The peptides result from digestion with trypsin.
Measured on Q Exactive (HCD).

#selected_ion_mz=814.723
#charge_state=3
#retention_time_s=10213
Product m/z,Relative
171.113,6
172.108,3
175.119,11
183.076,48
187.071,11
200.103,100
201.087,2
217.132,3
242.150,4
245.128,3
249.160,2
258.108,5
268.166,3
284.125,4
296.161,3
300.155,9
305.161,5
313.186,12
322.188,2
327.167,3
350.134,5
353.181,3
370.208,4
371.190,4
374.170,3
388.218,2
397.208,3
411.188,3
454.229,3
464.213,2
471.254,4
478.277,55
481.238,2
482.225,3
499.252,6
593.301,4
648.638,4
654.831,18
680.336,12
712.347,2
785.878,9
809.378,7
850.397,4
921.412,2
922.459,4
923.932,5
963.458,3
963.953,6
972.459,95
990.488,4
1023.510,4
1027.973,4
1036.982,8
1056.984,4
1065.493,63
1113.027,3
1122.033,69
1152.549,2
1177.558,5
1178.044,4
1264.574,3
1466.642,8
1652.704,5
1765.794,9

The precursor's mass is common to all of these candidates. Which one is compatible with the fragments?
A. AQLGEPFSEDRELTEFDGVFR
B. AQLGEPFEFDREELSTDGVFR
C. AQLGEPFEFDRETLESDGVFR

C

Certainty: very strong, 99%
Identified fragments:
  175.119 y1
  322.188 y2
  478.277 y4
  593.301 y5
  680.336 y6
  809.378 y7
  922.459 y8
  1023.510 y9
  1152.549 y10
  654.831 y11++
  712.347 y12++
  785.878 y13++
  850.397 y14++
  923.932 y15++
  972.459 y16++
  1036.982 y17++
  1065.493 y18++
  1122.033 y19++
  200.103 b2
  313.186 b3
  370.208 b4
  499.252 b5
  305.161 y2-NH3
  963.458 y16-H2O++
  963.953 y16-NH3++
  1027.973 y17-H2O++
  1056.984 y18-NH3++
  1113.027 y19-H2O++
  1177.558 y20-NH3++
  183.076 b2-NH3
  296.161 b3-NH3
  353.181 b4-NH3
  481.238 b5-H2O
  482.225 b5-NH3
  172.108 a2
  471.254 a5
  171.113 int. LG
  187.071 int. GE
  217.132 int. PF-CO
  242.150 int. QL
  245.128 int. PF
  284.125 int. GEP
  300.155 int. LGE
  374.170 int. EPF
  397.208 int. LGEP